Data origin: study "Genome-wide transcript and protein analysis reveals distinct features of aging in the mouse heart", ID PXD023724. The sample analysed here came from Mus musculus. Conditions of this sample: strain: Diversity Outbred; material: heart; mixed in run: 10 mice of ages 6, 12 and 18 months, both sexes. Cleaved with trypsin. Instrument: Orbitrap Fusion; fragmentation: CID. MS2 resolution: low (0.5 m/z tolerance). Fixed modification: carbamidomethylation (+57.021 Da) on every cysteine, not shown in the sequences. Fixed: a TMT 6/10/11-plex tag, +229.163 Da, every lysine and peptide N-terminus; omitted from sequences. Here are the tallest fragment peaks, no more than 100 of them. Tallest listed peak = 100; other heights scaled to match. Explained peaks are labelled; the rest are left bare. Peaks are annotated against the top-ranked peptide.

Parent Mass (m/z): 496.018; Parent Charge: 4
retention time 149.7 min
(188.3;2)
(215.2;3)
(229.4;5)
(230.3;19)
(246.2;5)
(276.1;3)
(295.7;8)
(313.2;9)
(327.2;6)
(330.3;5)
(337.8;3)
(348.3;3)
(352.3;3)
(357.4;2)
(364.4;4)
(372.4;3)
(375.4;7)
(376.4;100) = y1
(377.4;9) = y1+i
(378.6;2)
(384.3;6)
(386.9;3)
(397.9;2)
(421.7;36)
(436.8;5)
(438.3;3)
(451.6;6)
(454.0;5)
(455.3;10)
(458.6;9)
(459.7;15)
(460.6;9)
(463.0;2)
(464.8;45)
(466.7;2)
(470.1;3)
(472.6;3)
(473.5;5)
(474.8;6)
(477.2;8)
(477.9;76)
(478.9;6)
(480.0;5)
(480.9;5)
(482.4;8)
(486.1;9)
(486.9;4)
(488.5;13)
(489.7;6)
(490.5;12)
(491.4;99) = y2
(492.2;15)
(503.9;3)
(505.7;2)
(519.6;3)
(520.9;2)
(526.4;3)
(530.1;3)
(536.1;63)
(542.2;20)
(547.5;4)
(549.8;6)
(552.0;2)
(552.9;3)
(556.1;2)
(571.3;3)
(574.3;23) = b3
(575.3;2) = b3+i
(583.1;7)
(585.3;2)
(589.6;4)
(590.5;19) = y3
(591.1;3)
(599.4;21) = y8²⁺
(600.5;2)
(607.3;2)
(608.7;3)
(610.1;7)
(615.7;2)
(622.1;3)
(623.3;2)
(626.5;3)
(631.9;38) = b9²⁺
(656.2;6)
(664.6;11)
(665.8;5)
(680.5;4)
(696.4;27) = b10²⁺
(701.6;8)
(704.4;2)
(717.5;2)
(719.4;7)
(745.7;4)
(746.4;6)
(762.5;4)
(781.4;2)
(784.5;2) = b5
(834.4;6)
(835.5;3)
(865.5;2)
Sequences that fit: {"TENPLVLIDEVDK plus a calcium ion in place of two protons (+37.947 Da), site not determined": 0.90}
Protein match: Lon protease homolog, mitochondrial (Lonp1, Q8CGK3)
Protein positions: 571-583
Precursor neutral mass: 1980.043 Da